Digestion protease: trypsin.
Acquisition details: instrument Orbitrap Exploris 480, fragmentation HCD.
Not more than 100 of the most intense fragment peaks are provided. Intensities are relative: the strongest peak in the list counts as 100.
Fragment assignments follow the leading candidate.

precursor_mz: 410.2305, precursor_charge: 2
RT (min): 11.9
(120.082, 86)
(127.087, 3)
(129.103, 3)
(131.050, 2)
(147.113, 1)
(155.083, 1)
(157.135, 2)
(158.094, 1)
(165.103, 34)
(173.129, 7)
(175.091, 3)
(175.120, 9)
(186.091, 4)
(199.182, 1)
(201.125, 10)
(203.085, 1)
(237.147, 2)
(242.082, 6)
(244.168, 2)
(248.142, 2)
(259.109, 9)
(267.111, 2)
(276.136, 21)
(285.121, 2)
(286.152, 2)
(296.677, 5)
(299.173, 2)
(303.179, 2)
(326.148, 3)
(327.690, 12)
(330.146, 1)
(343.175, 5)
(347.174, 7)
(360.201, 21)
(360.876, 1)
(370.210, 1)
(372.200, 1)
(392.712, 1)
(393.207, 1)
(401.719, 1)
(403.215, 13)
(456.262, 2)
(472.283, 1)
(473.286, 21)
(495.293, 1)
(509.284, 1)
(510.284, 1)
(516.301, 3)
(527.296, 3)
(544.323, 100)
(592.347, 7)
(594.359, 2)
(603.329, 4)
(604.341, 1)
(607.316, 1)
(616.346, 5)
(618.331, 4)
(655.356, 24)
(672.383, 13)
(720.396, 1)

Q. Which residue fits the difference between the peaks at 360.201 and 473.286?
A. Subtraction gives 113.085, which matches the residue mass of leucine or isoleucine (L/I) (113.084).

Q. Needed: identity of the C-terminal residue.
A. Arginine (R)

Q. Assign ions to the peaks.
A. 175.120 = y1+, 303.179 = y2+, 360.201 = y3+, 473.286 = y4+, 237.147 = y4++, 544.323 = y5+, 672.383 = y6+, 276.136 = b2+, 347.174 = b3+, 158.094 = y1-NH3+, 286.152 = y2-NH3+, 343.175 = y3-NH3+, 456.262 = y4-NH3+, 527.296 = y5-NH3+, 655.356 = y6-NH3+, 259.109 = b2-NH3+, 330.146 = b3-NH3+, 248.142 = a2+, 401.719 = parent-NH3++, 186.091 = int(GQ), 299.173 = int(IGQ), 370.210 = int(QAIG), 120.082 = imm F

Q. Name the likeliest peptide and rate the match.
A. {"FQAIGQR": "very high"}